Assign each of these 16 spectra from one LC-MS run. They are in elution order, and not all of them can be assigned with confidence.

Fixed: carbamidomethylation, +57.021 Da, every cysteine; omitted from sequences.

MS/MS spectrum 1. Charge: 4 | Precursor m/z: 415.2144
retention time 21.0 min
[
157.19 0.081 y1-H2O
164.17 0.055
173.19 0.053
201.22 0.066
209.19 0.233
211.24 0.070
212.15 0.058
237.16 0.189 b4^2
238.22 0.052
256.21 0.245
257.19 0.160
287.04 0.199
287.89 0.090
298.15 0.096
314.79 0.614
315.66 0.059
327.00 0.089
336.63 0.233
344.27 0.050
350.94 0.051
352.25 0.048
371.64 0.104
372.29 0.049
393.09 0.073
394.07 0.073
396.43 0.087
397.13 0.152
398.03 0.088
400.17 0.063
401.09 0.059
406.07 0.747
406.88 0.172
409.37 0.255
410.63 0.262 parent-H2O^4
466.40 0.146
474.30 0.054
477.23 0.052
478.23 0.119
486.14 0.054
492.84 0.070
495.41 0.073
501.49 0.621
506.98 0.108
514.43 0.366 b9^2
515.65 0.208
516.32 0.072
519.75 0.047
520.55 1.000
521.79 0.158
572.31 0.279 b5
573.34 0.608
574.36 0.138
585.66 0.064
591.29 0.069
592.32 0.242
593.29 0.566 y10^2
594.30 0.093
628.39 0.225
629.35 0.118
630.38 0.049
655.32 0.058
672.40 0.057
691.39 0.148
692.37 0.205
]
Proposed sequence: M(+15.99)TSHVVNEIDNILR selected as M+1
Certainty: 99%
Bonds covered: 3 of 13
Precursor neutral mass: 1656.828 Da (M+1 peak)

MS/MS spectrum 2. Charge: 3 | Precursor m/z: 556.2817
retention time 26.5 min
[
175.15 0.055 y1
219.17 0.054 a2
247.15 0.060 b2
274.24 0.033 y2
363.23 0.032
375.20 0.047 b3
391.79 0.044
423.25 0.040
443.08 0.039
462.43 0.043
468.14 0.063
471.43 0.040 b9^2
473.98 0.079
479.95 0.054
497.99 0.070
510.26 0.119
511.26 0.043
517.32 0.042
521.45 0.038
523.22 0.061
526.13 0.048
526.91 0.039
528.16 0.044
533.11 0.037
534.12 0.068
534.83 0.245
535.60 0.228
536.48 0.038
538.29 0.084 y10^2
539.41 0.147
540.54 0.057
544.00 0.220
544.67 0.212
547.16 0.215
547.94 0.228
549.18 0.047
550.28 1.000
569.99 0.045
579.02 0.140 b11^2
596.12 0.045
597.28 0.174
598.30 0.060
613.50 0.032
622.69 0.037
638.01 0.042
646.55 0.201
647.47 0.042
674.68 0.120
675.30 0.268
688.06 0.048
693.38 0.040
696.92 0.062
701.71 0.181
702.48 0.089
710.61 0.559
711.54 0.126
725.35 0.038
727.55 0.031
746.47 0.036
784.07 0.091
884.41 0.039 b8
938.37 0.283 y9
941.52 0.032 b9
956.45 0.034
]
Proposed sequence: VFQTLHSAGQSSM(+15.99)VR selected as M+3
Certainty: 99%
Bonds covered: 9 of 14
Precursor neutral mass: 1665.823 Da (M+3 peak)

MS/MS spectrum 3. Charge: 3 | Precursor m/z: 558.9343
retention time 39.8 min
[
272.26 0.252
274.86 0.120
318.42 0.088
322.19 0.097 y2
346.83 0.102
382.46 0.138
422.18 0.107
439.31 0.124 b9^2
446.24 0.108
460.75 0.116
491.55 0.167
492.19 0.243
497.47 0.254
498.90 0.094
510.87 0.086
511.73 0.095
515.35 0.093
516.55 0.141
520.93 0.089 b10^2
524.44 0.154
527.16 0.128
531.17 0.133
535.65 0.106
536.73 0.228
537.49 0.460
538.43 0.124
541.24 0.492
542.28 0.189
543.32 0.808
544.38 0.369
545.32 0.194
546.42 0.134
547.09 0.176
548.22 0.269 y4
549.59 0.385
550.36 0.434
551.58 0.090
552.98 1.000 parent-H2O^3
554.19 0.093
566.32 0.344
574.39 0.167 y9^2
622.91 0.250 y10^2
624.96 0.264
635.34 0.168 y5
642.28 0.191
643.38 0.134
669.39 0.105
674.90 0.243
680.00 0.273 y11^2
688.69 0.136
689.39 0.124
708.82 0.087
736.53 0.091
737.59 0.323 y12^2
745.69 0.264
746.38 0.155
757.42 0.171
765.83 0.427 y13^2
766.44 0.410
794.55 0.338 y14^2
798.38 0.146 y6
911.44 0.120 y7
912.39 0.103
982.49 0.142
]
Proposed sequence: SGGDNPHVLYSPEFR
Certainty: 99%
Bonds covered: 11 of 14
Precursor neutral mass: 1673.781 Da

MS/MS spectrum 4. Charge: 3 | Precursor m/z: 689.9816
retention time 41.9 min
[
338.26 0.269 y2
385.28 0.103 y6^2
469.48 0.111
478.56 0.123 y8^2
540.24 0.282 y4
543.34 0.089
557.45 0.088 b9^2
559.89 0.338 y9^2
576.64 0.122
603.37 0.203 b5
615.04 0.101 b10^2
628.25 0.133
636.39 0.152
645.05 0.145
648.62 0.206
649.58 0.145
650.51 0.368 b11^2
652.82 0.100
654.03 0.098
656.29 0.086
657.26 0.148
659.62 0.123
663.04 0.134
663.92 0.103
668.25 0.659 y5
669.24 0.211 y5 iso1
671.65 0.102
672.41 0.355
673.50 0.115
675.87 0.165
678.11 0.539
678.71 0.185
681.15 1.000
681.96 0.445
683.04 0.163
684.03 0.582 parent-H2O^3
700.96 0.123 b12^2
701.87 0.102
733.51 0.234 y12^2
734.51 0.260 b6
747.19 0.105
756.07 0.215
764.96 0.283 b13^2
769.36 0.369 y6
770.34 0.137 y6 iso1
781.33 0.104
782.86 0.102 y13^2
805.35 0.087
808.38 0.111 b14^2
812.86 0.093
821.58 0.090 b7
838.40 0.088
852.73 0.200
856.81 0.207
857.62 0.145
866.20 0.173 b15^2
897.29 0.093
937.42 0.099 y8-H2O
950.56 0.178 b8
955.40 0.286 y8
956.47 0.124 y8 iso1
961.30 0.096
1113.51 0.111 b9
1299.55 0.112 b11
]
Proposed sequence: KFVEVMSEYN(+0.98)ATQSDYR
Certainty: 98%
Bonds covered: 12 of 16
Precursor neutral mass: 2066.923 Da

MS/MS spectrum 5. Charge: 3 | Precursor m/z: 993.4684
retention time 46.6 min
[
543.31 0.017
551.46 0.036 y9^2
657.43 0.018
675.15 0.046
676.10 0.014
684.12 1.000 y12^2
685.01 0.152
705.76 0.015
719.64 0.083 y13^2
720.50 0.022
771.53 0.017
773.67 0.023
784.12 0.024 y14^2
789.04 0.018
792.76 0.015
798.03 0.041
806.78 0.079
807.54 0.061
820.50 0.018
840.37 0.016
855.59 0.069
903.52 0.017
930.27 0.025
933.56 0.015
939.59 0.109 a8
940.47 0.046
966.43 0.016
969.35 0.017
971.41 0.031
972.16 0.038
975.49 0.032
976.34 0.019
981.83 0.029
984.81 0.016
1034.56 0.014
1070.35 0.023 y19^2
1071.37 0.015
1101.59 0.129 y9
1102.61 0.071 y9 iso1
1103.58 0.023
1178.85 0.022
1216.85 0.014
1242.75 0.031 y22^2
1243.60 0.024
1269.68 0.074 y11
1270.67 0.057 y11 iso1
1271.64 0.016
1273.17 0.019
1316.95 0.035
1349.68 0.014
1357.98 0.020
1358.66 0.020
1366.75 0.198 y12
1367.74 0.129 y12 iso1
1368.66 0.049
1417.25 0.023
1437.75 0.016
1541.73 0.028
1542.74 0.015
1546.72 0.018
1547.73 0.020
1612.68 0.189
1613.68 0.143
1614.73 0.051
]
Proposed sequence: M(+15.99)PTFESEETKDVEAPPAPQNSQLTWK selected as M+2
Certainty: 85%
Bonds covered: 7 of 25
Precursor neutral mass: 2977.383 Da (M+2 peak)

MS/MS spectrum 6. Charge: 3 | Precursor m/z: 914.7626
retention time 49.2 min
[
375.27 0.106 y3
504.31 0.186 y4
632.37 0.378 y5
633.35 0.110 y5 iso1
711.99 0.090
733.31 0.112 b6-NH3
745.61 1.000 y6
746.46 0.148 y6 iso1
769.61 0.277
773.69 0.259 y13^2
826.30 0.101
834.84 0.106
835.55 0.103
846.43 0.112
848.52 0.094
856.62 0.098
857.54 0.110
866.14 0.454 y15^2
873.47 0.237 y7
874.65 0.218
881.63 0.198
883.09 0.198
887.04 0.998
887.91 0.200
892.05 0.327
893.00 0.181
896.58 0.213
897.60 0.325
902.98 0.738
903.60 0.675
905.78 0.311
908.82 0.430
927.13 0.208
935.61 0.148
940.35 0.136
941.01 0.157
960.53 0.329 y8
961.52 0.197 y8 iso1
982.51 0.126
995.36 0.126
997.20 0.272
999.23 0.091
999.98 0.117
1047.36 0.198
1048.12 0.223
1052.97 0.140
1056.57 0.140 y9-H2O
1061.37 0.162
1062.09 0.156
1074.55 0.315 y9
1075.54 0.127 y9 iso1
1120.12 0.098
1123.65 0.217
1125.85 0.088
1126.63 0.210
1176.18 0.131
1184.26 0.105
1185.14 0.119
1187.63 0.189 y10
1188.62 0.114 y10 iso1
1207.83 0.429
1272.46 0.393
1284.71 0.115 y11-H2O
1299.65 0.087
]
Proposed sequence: QAEYEELM(+15.99)GQKDDLNSQLQESLR selected as M+2
Certainty: 65%
Could also be: QAEYEELM(+15.99)GQ(+0.98)KDDLNSQLQESLR selected as M+1 (prob. 10%); QAEYEELM(+15.99)GQKDDLN(+0.98)SQLQESLR selected as M+1 (prob. 10%)
Precursor neutral mass: 2741.266 Da (M+2 peak)

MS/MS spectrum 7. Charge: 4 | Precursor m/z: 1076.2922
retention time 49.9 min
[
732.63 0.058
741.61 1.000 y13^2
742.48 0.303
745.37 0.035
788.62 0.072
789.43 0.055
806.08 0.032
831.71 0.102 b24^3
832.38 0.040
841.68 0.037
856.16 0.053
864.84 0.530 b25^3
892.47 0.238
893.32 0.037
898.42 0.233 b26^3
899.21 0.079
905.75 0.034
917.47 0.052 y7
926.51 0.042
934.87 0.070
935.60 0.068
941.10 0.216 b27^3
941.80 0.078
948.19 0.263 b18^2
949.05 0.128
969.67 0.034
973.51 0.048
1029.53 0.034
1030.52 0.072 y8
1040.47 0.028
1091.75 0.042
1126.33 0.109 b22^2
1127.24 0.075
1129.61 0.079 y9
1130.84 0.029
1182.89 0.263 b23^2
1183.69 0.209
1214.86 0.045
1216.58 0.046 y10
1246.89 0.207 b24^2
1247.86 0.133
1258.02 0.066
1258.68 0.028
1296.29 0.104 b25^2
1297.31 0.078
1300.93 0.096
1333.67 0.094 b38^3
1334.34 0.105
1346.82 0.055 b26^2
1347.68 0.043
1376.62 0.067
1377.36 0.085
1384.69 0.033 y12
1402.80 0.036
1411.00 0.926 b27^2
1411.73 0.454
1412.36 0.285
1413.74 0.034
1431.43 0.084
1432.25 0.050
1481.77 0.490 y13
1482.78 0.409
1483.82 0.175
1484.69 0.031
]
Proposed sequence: DTELGEKPLPADASEQGRPSTAIQVTQPPASVLEQEQVER selected as M+1
Certainty: 85%
Bonds covered: 13 of 39
Precursor neutral mass: 4301.140 Da (M+1 peak)

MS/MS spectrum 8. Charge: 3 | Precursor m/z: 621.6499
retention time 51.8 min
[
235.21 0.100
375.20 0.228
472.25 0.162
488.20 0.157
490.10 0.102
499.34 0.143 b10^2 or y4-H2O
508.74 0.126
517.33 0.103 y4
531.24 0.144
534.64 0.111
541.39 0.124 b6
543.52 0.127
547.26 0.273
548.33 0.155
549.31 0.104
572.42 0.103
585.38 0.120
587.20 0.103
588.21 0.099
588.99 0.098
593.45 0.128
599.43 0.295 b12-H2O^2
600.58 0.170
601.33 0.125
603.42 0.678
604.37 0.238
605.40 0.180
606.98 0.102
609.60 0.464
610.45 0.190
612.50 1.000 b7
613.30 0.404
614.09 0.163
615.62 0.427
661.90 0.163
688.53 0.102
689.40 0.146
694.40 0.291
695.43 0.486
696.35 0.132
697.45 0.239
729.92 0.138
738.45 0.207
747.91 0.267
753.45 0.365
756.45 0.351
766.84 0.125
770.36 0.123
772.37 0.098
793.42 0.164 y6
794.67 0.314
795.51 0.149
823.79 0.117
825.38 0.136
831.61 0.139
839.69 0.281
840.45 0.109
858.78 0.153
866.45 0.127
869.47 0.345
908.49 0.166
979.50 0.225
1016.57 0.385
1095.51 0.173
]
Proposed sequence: LAALTAAQQEAM(+15.99)EELQK selected as M+2
Certainty: 20%
Could also be: MKAKPSHQATSM(+15.99)SSSLR (prob. 10%)
Precursor neutral mass: 1861.928 Da (M+2 peak)

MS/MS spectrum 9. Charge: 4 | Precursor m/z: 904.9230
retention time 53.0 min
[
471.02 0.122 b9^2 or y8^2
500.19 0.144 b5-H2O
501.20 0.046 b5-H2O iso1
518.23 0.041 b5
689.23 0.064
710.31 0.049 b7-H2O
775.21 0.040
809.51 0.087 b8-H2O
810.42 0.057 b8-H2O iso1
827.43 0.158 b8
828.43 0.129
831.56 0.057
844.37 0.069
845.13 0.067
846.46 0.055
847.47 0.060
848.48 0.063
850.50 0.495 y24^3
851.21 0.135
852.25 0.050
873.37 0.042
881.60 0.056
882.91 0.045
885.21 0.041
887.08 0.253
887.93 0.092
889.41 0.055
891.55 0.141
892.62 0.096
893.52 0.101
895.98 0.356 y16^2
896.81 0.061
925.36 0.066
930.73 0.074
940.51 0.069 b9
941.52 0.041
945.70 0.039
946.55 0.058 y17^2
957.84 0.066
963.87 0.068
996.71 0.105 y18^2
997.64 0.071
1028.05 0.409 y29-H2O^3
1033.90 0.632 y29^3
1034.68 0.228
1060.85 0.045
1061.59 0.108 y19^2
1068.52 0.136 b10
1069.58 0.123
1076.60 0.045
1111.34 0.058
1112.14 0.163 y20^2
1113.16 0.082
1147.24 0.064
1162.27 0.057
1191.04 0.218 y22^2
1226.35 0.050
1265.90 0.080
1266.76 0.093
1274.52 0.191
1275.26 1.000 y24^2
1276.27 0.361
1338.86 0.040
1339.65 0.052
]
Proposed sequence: EATDTPIVIQPASATETTQLTADSHPSYHTDGFN(+0.98)
Certainty: 80%
Precursor neutral mass: 3615.663 Da

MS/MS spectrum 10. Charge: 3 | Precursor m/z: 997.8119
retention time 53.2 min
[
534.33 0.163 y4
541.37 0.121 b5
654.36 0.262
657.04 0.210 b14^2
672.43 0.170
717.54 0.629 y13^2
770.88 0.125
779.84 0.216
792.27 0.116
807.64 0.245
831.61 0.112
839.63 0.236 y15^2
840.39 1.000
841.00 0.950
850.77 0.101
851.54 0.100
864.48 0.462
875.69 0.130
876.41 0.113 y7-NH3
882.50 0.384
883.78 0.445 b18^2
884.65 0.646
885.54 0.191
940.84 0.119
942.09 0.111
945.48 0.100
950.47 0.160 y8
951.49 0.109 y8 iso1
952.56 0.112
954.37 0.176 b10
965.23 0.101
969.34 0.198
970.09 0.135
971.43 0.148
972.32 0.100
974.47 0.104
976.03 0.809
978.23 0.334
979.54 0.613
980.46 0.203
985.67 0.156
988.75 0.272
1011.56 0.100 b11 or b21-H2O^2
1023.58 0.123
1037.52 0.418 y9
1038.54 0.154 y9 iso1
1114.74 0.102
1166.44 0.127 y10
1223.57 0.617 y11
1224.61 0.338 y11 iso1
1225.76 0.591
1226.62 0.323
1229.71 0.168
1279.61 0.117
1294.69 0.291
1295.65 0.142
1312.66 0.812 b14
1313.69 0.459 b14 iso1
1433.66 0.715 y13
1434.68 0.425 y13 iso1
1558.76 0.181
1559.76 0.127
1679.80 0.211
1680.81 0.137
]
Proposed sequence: APSERPGTSAGTLSPM(+15.99)PLGESGEDDVFLR selected as M+2
Certainty: 85%
Bonds covered: 9 of 28
Precursor neutral mass: 2990.414 Da (M+2 peak)

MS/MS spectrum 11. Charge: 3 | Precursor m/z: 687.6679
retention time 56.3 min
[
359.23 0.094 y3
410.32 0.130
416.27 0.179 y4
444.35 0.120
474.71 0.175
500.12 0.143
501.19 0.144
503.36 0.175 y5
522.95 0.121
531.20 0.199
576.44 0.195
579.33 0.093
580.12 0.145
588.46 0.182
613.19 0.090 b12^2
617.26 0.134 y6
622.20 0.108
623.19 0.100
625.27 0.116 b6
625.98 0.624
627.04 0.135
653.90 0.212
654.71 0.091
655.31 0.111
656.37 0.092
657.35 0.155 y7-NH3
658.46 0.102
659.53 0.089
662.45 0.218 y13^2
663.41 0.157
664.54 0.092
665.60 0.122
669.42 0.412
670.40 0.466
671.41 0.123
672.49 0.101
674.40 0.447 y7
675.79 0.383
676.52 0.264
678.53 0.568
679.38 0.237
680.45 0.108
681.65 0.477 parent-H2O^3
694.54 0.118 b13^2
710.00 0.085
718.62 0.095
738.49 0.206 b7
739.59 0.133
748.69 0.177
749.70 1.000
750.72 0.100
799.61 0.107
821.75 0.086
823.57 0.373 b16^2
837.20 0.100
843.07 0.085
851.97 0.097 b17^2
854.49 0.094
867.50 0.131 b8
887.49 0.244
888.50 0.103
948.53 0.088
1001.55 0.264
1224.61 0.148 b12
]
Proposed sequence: APITELLEQN(+0.98)GGYGNSGPSR
Certainty: 85%
Bonds covered: 9 of 19
Precursor neutral mass: 2059.982 Da

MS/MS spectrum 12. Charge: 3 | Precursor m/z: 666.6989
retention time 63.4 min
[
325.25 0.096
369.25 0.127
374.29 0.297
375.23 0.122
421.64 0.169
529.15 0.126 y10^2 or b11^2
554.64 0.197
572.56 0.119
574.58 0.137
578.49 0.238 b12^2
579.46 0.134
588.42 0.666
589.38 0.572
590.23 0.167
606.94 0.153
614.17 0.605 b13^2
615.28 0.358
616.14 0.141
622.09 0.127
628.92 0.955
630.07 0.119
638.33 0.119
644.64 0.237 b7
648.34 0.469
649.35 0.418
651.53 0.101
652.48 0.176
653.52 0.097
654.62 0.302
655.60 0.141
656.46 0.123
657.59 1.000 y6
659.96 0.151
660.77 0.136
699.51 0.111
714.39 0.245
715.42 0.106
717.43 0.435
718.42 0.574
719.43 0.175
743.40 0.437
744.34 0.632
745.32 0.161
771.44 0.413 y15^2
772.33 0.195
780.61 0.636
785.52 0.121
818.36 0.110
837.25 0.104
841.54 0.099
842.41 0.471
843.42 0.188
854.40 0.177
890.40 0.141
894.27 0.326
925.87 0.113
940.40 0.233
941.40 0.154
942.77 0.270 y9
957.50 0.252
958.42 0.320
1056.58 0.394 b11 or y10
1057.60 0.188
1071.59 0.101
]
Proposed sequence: SAGLEVSAVQNVADVAVLQK
Certainty: 45%
Precursor neutral mass: 1997.075 Da

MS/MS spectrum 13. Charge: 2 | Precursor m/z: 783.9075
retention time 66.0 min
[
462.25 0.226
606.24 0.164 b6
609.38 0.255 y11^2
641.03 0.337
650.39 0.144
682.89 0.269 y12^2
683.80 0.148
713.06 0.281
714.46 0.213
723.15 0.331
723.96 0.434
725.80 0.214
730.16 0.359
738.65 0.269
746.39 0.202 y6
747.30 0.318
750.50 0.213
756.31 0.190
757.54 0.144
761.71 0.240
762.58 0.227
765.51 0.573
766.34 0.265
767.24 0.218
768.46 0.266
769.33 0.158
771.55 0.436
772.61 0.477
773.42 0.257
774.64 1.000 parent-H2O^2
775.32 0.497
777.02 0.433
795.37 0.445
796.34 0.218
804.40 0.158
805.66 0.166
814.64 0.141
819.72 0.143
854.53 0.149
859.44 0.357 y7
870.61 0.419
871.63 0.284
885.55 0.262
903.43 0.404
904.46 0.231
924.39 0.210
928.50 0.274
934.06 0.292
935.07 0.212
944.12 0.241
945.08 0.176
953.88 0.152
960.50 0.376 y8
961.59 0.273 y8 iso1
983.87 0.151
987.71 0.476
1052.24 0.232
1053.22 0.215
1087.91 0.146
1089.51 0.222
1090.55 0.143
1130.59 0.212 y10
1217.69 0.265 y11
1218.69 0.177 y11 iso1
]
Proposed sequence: NSFSGLTIEEIVEK selected as M+1
Certainty: 70%
Precursor neutral mass: 1565.800 Da (M+1 peak)

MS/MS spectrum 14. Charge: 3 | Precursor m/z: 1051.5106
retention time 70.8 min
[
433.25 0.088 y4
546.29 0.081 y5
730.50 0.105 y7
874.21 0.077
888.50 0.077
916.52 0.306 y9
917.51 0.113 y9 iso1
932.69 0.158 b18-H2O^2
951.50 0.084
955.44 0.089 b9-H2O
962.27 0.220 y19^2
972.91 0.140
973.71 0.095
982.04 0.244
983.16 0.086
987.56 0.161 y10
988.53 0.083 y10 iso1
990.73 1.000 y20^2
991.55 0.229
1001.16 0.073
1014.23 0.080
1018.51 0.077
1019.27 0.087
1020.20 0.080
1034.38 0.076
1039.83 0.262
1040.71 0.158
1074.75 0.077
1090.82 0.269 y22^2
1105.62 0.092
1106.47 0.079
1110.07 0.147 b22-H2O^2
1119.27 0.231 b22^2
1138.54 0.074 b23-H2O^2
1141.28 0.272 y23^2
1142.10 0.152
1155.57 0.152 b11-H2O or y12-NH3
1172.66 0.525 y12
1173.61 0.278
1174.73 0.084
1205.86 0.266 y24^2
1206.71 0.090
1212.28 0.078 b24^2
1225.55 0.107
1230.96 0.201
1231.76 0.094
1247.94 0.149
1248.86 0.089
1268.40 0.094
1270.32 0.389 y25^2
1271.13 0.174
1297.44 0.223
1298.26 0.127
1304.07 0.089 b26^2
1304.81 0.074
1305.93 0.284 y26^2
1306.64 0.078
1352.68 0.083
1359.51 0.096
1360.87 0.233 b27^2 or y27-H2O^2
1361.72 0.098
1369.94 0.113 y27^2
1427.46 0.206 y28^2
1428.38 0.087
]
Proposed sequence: VTVDQAEETTVGQAEEATVGQAGEAILSQAK + a sodium ion in place of a proton (+21.982 Da) (site open)
Certainty: 90%
Precursor neutral mass: 3151.510 Da

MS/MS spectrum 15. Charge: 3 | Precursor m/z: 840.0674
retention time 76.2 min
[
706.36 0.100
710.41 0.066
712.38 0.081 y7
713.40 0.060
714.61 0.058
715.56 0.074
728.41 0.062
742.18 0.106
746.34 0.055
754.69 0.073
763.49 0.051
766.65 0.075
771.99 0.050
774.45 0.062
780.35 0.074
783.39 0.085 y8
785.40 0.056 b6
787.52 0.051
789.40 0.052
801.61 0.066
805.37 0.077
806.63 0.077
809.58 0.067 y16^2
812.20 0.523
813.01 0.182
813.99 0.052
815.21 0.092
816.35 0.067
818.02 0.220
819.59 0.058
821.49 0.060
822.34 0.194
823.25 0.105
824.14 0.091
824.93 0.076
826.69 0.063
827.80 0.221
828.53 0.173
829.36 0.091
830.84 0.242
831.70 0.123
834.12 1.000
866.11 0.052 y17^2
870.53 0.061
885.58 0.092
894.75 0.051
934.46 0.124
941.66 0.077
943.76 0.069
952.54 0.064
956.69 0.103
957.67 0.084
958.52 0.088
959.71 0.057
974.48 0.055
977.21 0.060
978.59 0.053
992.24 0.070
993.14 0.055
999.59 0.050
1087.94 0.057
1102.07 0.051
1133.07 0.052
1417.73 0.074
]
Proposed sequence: QQMHM(+15.99)LLEEAFSLASAGHAGQSR selected as M+3
Certainty: 30%
Could also be: QQM(+15.99)HMLLEEAFSLASAGHAGQSR selected as M+3 (prob. 25%)
Precursor neutral mass: 2517.180 Da (M+3 peak)

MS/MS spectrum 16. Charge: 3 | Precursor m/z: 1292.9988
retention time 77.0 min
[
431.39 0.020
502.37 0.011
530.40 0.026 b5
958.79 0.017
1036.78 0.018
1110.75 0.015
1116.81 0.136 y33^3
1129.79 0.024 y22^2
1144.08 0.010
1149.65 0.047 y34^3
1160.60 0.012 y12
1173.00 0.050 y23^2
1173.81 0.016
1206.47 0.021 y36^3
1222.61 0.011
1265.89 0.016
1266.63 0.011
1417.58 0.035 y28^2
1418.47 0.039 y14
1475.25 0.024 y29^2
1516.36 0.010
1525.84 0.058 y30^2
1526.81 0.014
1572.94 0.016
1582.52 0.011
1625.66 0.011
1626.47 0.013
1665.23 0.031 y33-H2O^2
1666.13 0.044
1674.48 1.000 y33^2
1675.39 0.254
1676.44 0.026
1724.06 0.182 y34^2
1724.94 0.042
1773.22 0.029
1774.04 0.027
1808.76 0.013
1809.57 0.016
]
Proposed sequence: FLAVVPSLTDSSESVSGQRPNTSVEQ(+0.98)GSGLLSTLVGEK
Certainty: 50%
Could also be: FLAVVPSLTDSSESVSGQRPN(+0.98)TSVEQGSGLLSTLVGEK (prob. 35%); FLAVVPSLTDSSESVSGQ(+0.98)RPNTSVEQGSGLLSTLVGEK (prob. 10%)
Precursor neutral mass: 3875.975 Da

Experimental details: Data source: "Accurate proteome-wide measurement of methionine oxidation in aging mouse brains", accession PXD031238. Source organism: Mus musculus. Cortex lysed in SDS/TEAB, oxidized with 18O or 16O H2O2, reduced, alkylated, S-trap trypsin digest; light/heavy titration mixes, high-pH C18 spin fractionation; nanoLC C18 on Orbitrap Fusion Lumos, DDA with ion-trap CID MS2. The proteins were cleaved with trypsin. MS/MS on Orbitrap Fusion Lumos, fragmentation by CID. Expect fragment mass errors of up to 0.5 m/z.